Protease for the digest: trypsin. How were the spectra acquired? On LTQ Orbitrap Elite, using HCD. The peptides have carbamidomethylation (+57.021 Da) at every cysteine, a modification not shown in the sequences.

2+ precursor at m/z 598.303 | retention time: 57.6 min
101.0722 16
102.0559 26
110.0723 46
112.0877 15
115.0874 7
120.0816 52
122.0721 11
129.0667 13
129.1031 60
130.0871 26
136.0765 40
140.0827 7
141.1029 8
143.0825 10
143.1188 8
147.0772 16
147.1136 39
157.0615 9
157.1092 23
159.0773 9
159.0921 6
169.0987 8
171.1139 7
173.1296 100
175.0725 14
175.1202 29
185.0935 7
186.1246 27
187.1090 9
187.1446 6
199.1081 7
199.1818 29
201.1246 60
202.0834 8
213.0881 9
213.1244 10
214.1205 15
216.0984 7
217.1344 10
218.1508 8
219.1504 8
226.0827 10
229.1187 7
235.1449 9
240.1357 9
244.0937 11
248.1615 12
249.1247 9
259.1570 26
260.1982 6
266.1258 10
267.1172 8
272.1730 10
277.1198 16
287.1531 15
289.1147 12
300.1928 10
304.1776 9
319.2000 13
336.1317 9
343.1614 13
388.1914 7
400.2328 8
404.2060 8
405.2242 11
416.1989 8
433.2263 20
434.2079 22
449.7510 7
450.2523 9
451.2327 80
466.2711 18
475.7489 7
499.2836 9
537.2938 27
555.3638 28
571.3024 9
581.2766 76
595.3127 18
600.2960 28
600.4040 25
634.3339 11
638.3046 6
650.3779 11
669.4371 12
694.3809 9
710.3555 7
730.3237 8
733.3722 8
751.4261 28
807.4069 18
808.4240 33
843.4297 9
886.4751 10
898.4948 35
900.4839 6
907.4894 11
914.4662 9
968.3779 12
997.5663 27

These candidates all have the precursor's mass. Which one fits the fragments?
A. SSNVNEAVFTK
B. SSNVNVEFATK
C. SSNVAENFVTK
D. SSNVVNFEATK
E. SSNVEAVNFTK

Option: B; peptide: SSNVNVEFATK.

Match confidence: firm
Explained peaks:
y1-H2O+	129.1031
immonium F	120.0816
y1+	147.1136
y7+	808.4240
y1-NH3+	130.0871
immonium E	102.0559
y5+	595.3127
y4+	466.2711
a2+	147.0772
b2+	175.0725
y3+	319.2000
b3+	289.1147
y2+	248.1615
y8+	907.4894
y6+	694.3809
b2-H2O+	157.0615